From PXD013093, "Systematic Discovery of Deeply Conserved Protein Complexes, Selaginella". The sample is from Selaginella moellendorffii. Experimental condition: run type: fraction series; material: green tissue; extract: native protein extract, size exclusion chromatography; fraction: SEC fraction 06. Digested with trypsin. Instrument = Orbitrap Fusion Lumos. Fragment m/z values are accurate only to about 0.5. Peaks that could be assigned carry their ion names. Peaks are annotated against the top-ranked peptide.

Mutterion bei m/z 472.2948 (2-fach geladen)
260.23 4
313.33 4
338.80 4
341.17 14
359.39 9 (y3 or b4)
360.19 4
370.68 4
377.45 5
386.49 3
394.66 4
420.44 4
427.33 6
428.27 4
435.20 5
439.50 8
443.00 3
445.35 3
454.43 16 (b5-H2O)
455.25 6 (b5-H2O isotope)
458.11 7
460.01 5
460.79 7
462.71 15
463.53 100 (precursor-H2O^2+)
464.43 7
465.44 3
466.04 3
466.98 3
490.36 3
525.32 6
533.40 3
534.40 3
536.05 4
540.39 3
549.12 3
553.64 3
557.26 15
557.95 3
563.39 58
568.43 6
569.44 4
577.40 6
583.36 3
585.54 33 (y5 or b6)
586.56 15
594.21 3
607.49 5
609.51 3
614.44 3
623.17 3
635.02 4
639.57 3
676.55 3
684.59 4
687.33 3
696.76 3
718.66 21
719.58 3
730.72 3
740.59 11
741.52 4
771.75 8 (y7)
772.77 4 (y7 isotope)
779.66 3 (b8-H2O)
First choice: GDSVIIVLK, 95%
Modifications: none
Mass error: +0.1 ppm
Backbone bonds with an ion: 1 of 8
Species: Selaginella moellendorffii
Observed mass: 942.575 Da
Residues whose order the peaks leave open: G1-D2, S3-K9